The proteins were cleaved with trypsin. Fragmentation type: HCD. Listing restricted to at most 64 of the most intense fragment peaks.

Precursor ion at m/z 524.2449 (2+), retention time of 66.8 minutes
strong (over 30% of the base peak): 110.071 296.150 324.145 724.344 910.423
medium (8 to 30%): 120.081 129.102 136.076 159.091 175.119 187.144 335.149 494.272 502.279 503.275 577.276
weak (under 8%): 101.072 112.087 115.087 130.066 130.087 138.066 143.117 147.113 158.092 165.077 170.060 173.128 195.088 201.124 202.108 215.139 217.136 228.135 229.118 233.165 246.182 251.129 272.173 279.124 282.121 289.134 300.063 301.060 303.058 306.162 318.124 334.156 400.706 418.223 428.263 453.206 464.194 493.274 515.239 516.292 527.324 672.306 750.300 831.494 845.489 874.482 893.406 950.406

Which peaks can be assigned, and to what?
y(1) +R 175.12 | y(2) +C[Carbamidomethyl] 335.15 | y(3) +E 464.19 | y(4) +I 577.28 | y(5) +F 724.34 | y(6) +W 910.42 | b(2) +HW 324.15 | y(1)-NH3 158.09 | y(2)-NH3 318.12 | b(3)-H2O 453.21 | a(2) 296.15 | p-H2O(2+) 515.24 | int. WF-CO 306.16 | int. WF 334.16 | Imm-H 110.07 | Imm-R-NH3 112.09 | Imm-F 120.08 | Imm-W 159.09

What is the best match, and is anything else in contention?
1. HWFIEC[Carbamidomethyl]R 99%

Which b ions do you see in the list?
b2.

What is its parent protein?
Dynein regulatory complex protein 11 (IQCA1, Q86XH1), residues 303 to 309.

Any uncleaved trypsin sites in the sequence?
Zero missed sites.